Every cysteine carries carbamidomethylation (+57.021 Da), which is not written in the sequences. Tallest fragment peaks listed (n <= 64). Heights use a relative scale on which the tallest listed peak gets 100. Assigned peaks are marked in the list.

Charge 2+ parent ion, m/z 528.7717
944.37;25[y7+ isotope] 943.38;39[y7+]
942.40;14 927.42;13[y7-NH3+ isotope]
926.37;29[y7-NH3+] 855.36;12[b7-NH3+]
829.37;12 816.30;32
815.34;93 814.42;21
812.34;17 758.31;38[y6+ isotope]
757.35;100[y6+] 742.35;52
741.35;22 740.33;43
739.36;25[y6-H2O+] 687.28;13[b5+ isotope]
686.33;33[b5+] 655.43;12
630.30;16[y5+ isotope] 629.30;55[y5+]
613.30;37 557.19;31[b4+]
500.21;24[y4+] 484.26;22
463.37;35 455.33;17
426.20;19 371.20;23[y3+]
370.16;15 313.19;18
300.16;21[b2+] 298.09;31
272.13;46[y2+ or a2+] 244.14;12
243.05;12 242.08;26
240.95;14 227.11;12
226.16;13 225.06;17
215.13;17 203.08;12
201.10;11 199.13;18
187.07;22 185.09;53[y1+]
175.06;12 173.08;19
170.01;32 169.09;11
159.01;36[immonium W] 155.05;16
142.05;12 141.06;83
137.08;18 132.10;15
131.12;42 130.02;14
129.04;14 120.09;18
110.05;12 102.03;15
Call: IWQEEVSR(+10) (confidence 0.99)
Modifications: a heavy SILAC label on R8
Elemental formula: C40[13C]6H71N9[15N]4O15
Calculated mass: 1055.5275 Da
Mass error: +1.2 ppm
Matched intensity: 38%
Protein: WASH complex subunit 5 (WASHC5, Q12768)
Residues: 769-776
Residues whose order the peaks leave open: V6-S7

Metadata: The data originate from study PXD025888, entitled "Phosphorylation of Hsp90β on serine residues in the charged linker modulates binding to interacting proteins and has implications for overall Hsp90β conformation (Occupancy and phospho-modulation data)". Taxon: Homo sapiens. Which instrument? Orbitrap Fusion. Low-resolution MS/MS; allow 0.5 m/z on fragment masses.